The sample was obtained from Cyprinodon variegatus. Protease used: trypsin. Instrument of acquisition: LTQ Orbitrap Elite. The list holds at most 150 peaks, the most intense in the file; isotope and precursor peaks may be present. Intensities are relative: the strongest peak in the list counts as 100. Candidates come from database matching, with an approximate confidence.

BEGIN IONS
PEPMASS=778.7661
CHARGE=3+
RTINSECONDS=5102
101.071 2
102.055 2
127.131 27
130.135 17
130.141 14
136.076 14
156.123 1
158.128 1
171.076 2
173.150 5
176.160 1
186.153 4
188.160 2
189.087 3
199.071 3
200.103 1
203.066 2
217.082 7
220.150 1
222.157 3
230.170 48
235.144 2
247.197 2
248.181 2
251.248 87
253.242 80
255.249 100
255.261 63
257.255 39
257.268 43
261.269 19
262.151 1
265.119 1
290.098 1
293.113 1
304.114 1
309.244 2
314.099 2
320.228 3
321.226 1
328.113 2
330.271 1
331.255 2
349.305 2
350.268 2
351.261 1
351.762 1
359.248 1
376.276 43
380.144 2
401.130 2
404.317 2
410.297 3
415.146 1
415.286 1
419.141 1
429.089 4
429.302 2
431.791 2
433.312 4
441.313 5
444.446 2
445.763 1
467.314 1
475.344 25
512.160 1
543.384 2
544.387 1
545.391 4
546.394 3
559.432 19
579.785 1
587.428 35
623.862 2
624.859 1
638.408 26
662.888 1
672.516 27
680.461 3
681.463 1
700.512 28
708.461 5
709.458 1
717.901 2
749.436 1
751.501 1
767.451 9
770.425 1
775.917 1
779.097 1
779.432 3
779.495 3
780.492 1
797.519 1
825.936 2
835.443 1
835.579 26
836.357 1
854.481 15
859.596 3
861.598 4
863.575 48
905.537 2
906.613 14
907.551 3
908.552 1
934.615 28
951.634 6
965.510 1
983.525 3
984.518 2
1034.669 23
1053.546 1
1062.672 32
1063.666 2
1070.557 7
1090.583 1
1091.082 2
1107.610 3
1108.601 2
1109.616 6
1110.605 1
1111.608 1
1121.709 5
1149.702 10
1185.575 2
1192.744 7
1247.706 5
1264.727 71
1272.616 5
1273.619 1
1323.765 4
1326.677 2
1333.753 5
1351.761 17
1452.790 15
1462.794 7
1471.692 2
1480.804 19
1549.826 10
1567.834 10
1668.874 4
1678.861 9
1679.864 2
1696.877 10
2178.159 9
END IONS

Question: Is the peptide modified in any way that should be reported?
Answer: Yes. Modification(s): a TMT 6/10/11-plex tag on the N-terminus, a TMT 6/10/11-plex tag on K1 and a TMT 6/10/11-plex tag on K14.

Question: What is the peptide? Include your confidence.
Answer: [TMT6plex]-K[TMT6plex]IYAQSDSESEYVK[TMT6plex] (very strong, 99%)

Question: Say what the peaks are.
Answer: 101.071 (imm Q) | 102.055 (imm E) | 127.131 (reporter ion) | 130.135 (reporter ion) | 130.141 (reporter ion) | 136.076 (imm Y) | 189.087 (SE-CO internal) | 199.071 (SE-H2O internal) | 200.103 (AQ internal) | 203.066 (SD internal) | 217.082 (SE internal) | 230.170 (tag ion) | 265.119 (EY-CO internal) | 290.098 (SDS internal) | 293.113 (EY internal) | 304.114 (SES internal) | 359.248 (y1-NH3) | 376.276 (y1) | 380.144 (SEY internal) | 419.141 (SDSE internal) | 475.344 (y2) | 559.432 (a1) | 587.428 (b1) | 623.862 (b7-H2O 2+) | 638.408 (y3) | 672.516 (a2) | 700.512 (b2) | 749.436 (y4-H2O) | 767.451 (y4) | 835.579 (a3) | 854.481 (y5) | 863.575 (b3) | 906.613 (a4) | 934.615 (b4) | 965.510 (y6-H2O) | 983.525 (y6) | 1034.669 (a5) | 1062.672 (b5) | 1070.557 (y7) | 1121.709 (a6) | 1149.702 (b6) | 1185.575 (y8) | 1247.706 (b7-NH3) | 1264.727 (b7) | 1272.616 (y9) | 1273.619 (y9 iso1) | 1323.765 (a8) | 1333.753 (b8-H2O) | 1351.761 (b8) | 1462.794 (b9-H2O) | 1480.804 (b9) | 1549.826 (b10-H2O) | 1567.834 (b10) | 1668.874 (a11) | 1678.861 (b11-H2O) | 1679.864 (b11-H2O iso1) | 1696.877 (b11)